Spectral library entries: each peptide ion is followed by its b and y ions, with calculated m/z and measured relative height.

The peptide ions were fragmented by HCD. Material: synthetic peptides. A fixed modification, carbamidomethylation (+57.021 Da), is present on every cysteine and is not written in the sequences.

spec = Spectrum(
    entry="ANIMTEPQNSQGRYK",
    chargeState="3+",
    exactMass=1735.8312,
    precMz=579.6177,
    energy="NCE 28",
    peaks=[(147.11, 4, "y1"), (186.09, 55, "b2"), (299.17, 17, "b3"), (310.18, 1, "y2"), (430.21, 2, "b4"), (490.75, 1, "y8^2"), (523.30, 3, "y4"), (531.26, 6, "b5"), (539.28, 65, "y9^2"), (603.80, 12, "y10^2"), (651.36, 2, "y5"), (654.32, 81, "y11^2"), (719.84, 100, "y12^2"), (738.39, 4, "y6"), (776.38, 46, "y13^2"), (833.40, 2, "y14^2"), (852.43, 5, "y7"), (980.49, 1, "y8"), (1077.54, 11, "y9"), (1206.59, 1, "y10"), (1307.63, 2, "y11")]
)

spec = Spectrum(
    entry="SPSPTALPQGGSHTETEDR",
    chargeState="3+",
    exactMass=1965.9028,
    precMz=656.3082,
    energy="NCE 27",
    peaks=[(175.12, 7, "y1"), (185.09, 31, "b2"), (272.12, 22, "b3"), (290.15, 6, "y2"), (369.18, 2, "b4"), (444.20, 2, "y7^2"), (520.24, 3, "y4"), (541.26, 2, "b6"), (544.73, 5, "y10^2"), (609.30, 4, "b13^2"), (649.28, 5, "y5"), (654.35, 7, "b7"), (657.29, 100, "y12^2"), (713.83, 19, "y13^2"), (749.35, 16, "y14^2"), (750.33, 9, "y6"), (799.87, 15, "y15^2"), (839.39, 7, "b17^2"), (848.40, 51, "y16^2"), (891.92, 27, "y17^2"), (896.90, 4, "b18^2"), (1088.46, 4, "y10"), (1313.57, 14, "y12")]
)

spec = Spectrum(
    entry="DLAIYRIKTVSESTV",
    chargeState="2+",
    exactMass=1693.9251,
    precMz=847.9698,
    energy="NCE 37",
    peaks=[(118.09, 5, "y1"), (219.13, 25, "y2"), (229.12, 100, "b2"), (300.16, 88, "b3"), (306.17, 5, "y3"), (413.24, 11, "b4"), (537.82, 6, "b9^2"), (732.40, 23, "b6"), (845.49, 11, "b7"), (973.58, 23, "b8"), (1074.63, 10, "b9"), (1119.64, 5, "y10"), (1173.70, 11, "b10"), (1260.73, 5, "b11"), (1282.70, 10, "y11"), (1389.77, 9, "b12"), (1395.78, 5, "y12"), (1466.82, 3, "y13")]
)

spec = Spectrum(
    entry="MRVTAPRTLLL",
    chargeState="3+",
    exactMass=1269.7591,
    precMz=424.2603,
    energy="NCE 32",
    peaks=[(132.10, 53, "y1"), (245.19, 6, "y2"), (288.15, 4, "b2"), (387.22, 2, "b3"), (406.73, 16, "b7^2"), (457.26, 39, "b8^2"), (488.26, 3, "b4"), (513.80, 100, "b9^2"), (559.30, 5, "b5"), (570.34, 82, "b10^2"), (712.47, 7, "y6"), (1026.59, 5, "b9")]
)

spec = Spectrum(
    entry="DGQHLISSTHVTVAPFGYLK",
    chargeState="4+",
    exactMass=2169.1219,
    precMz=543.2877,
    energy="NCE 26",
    peaks=[(147.11, 9, "y1"), (260.20, 6, "y2"), (332.67, 1, "b6^2"), (362.71, 100, "y6^2"), (398.22, 7, "y7^2"), (423.26, 3, "y3"), (426.21, 4, "b12^3"), (438.17, 4, "b4"), (480.28, 42, "y4"), (538.76, 17, "b10^2"), (551.26, 10, "b5"), (588.29, 23, "b11^2"), (627.35, 40, "y5"), (638.82, 54, "b12^2"), (664.34, 5, "b6"), (675.35, 4, "b19^3"), (688.35, 34, "b13^2"), (710.39, 4, "y13^2"), (723.87, 83, "b14^2"), (753.90, 11, "y14^2"), (772.40, 1, "b15^2"), (795.44, 5, "y7"), (874.44, 1, "b17^2"), (995.56, 3, "y9")]
)

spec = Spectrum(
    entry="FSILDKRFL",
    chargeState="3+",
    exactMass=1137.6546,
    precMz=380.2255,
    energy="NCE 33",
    peaks=[(132.10, 2, "y1"), (235.11, 4, "b2"), (279.17, 2, "y2"), (282.19, 5, "y4^2"), (339.70, 11, "y5^2"), (396.24, 28, "y6^2"), (430.75, 1, "b7^2"), (435.27, 12, "y3"), (452.78, 6, "y7^2"), (496.30, 11, "y8^2"), (563.37, 100, "y4"), (678.39, 74, "y5"), (791.48, 70, "y6"), (904.56, 1, "y7")]
)